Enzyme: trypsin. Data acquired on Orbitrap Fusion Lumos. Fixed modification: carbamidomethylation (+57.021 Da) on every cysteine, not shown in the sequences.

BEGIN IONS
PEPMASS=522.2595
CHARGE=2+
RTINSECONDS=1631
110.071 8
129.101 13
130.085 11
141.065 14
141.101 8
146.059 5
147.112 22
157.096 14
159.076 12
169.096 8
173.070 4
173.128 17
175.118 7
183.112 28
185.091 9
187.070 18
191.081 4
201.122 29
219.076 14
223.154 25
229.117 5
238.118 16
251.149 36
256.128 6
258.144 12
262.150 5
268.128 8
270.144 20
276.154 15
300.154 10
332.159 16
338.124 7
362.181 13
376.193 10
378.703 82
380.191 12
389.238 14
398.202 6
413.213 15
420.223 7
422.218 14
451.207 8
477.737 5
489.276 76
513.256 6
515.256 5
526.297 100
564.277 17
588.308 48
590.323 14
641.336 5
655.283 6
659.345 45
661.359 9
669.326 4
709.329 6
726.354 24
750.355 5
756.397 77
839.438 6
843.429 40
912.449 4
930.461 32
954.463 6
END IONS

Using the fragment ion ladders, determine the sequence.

The neutral mass calculated from the precursor m/z 522.2595 and charge 2+ is 1042.504 Da.

Starting from water plus a proton (19.018), the y series reads from the C-terminus:
y1 147.112: +128.094 = K
y2 276.154: +129.042 = E
y3 389.238: +113.084 = L/I
y4 526.297: +137.059 = H
What is left from the last y ion to MH+: 517.21 = unidentified residues

b ladder as read from the N-terminus, with a proton (1.007) as the base:
b(n) 187.070: +186.063 = a gap that may be W, or A + D, or E + G (this step gives no order)
b(n) 300.154: +113.084 = L/I
b(n) 655.283: +355.129 = unidentified residues
Between the last b ion and the whole peptide (MH+ - H2O): 370.22 = unidentified residues

Joining the ladders at b 300.154 and y 526.297: 218.07 = a gap that may be A + M(+15.99), or M + S (this step gives no order)

Putting the steps together: <gap 186.063>L<gap 218.07>HLEK. This is not a full sequence. L is written for L/I.

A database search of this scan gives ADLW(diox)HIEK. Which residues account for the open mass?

- AD: calculated 186.064, observed 186.063
- W(diox): calculated 218.069, observed 218.07
The whole peptide comes to 1042.508 Da, against 1042.504 measured.

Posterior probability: 0.90
Matched peaks:
- 110.071: immonium H
- 129.101: y1-H2O
- 130.085: y1-NH3
- 147.112: y1
- 159.076: a2
- 187.070: b2
- 258.144: y2-H2O
- 276.154: y2
- 300.154: b3
- 362.181: internal-HIE-H2O
- 380.191: internal-HIE
- 389.238: y3
- 420.223: y6-H2O++
- 477.737: y7-H2O++
- 513.256: parent-H2O++
- 526.297: y4
- 655.283: b5
- 726.354: y5-H2O
- 750.355: b6-H2O
- 839.438: y6-H2O
- 954.463: y7-H2O